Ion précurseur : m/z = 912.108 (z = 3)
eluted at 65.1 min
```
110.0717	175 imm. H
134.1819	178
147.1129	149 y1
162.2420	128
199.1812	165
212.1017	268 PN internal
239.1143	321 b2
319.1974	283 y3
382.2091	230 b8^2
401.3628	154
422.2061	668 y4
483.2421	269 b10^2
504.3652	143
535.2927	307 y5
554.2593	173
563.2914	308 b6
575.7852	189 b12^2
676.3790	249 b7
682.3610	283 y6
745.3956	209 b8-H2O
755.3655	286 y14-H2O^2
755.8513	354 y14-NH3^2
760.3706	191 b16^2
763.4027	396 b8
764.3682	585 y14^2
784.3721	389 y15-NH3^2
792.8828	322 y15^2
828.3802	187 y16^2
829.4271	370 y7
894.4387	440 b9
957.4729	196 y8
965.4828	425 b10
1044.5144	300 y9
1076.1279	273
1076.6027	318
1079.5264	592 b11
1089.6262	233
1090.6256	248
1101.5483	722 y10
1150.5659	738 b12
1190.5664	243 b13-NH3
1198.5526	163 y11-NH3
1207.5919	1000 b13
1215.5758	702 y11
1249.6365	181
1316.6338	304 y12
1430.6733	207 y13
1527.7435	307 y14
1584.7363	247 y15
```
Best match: HTGPGILSMANAGPNTNGSQFFICTAK (almost certain)
Monoisotopic mass: 2733.3003 Da
Explained intensity: 86%
Bond coverage: 21 of 26
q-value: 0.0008
Order not shown by the fragments: H1-T2, G3-I6, T25-A26

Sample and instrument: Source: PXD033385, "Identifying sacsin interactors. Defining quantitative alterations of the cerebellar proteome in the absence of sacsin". Species listed for the study: Homo sapiens and Mus musculus. Protease: trypsin. Fragmentation | HCD.